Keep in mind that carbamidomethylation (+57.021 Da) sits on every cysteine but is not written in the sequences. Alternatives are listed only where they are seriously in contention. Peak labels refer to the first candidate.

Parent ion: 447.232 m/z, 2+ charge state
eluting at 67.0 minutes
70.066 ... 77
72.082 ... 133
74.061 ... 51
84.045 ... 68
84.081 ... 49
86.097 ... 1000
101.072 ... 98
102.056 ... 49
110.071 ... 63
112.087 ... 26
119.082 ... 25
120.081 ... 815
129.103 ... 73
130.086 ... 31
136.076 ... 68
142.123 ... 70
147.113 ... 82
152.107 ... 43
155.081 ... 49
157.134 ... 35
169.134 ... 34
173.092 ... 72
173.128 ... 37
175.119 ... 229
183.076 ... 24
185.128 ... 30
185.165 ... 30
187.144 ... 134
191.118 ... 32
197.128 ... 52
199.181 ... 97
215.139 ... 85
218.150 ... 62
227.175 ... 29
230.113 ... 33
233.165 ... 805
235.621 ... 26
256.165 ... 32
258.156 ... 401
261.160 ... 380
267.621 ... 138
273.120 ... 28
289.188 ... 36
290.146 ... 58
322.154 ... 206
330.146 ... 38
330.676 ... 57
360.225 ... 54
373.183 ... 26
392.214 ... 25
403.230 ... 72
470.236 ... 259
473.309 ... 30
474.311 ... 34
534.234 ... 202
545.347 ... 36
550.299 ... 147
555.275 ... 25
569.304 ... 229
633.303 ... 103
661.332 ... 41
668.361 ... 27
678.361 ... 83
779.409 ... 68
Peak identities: y1 (175.119) | y2 (322.154) | y4 (534.234) | y4 2+ (267.621) | y5 (633.303) | b2 (261.160) | b3 (360.225) | y2-CH4SO (258.156) | y3-CH4SO (373.183) | y4-CH4SO (470.236) | y4-CH4SO 2+ (235.621) | y5-CH4SO (569.304) | a2 (233.165) | int VP-CO (169.134) | int VP (197.128) | immonium P (70.066) | immonium V (72.082) | immonium L/I (86.097) | immonium R-NH3 (112.087) | immonium F (120.081)
Candidate peptides: {"FIVPDM[Oxidation]R": "probable, 85%", "something else": "outside chance, 15%"}
PTMs: oxidation on M6; Calculated mass: 892.4477 Da; Explained intensity: 69%; Bonds covered: 4 of 6; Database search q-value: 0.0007; Protein match: Myosin-11 (nmy-1, Q20641); Residues: 567-573; Neutral mass: 892.449 Da

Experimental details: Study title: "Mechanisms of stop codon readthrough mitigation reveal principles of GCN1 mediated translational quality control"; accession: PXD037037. The study's record names Caenorhabditis elegans and Homo sapiens. Peptides were produced with trypsin as the protease. Instrument: Q Exactive HF (fragmentation by HCD).